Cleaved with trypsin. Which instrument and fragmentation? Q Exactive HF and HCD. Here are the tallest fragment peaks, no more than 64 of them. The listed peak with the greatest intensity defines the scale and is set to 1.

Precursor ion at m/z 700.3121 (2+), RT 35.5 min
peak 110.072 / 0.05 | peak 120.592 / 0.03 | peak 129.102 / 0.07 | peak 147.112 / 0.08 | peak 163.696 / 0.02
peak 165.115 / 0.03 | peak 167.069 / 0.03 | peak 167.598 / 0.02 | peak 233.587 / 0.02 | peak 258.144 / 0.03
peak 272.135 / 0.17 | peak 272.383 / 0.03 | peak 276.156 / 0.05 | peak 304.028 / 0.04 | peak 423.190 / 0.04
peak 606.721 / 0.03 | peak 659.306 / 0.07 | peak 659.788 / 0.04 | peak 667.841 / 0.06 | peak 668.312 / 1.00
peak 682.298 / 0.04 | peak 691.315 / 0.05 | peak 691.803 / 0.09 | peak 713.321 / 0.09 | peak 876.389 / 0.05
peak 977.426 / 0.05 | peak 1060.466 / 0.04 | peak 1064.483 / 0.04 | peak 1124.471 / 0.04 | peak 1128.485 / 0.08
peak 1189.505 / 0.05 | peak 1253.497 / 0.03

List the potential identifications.
RDPASGEYTM(ox)EK 99%

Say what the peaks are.
y1-18	129.102
y1	147.112
y2-18	258.144
b2	272.135
y2	276.156
y3	423.190
precursor-64^2	668.312
precursor-18^2	691.315
precursor-17^2	691.803
b7	713.321
b8	876.389
b9	977.426
b10-64	1060.466
y10-64	1064.483
b10	1124.471
y10	1128.485
b11-64	1189.505
b11	1253.497

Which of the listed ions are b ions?
b2, b7, b8, b9, b10 and b11.

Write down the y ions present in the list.
y1, y2, y3 and y10.

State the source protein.
Adenylyl-sulfate reductase subunit alpha (aprA, A0A9E4N5I0, Candidatus Thiodiazotropha), residues 600 to 611.

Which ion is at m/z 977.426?
The ion at m/z 977.426 is b9, corresponding to the first 9 residues (RDPASGEYT), charge 1+.